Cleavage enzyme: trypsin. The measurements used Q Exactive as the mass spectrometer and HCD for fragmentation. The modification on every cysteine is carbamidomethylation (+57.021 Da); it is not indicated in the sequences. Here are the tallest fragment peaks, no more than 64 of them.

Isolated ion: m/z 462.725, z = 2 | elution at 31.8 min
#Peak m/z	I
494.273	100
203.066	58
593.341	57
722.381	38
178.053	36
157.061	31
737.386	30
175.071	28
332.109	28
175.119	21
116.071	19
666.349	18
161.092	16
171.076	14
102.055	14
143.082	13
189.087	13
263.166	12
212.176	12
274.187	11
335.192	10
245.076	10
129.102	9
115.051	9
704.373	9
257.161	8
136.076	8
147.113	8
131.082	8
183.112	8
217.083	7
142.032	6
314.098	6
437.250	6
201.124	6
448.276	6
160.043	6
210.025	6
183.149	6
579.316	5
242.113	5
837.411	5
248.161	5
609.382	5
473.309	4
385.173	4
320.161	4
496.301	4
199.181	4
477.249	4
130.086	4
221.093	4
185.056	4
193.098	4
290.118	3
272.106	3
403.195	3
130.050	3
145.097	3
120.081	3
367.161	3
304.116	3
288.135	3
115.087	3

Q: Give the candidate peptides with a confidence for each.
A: SDEVGYVR, probability 99%

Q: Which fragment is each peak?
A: y1 +R at 175.12, y2 +V at 274.19, y3 +Y at 437.25, y4 +G at 494.27, y5 +V at 593.34, y6 +E at 722.38, y7 +D at 837.41, b2 +SD at 203.07, b3 +E at 332.11, y2-NH3 at 257.16, y4-NH3 at 477.25, y6-H2O at 704.37, b2-H2O at 185.06, b3-H2O at 314.10, a2 at 175.07, a3 at 304.12, int GY-CO at 193.10, int DE-CO at 217.08, int GY at 221.09, int DE at 245.08, int VGY at 320.16, imm. E at 102.06, imm. Y at 136.08

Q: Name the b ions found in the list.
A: b2 and b3.

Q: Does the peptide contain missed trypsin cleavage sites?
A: The peptide contains none.